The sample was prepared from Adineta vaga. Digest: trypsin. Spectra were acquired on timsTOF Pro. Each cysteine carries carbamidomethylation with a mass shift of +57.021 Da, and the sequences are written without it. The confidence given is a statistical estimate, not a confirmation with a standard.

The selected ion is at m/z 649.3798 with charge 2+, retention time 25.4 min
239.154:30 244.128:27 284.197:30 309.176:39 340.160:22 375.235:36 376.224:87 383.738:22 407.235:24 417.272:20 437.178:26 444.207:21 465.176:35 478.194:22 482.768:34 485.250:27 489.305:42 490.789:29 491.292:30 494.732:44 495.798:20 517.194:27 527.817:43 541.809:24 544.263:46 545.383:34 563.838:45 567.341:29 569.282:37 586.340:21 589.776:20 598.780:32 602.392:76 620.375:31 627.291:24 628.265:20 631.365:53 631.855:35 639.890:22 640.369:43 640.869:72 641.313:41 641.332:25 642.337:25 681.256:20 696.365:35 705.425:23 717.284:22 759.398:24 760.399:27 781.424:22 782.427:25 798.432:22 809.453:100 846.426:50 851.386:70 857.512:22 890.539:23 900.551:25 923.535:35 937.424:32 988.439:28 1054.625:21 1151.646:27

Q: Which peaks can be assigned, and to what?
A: 376.224 is y3 +TQK | 489.305 is y4 +L | 602.392 is y5 +I | 900.551 is y8 +GQI | 1054.625 is y10 +GP | 527.817 is y10^2 | 244.128 is b2 +KD | 696.365 is b7 | 809.453 is b8 +I | 1151.646 is b11 +LTQ | 490.789 is y9-NH3^2 | 640.369 is p-H2O^2 | 640.869 is p-NH3^2 | 340.160 is int(GPGQ) | 491.292 is y9-NH3^2 13C

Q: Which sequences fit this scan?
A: KDGPGQIILTQK, fairly confident

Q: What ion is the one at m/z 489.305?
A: The annotation at m/z 489.305 is y4, which stands for the last 4 residues (LTQK), charge 1+.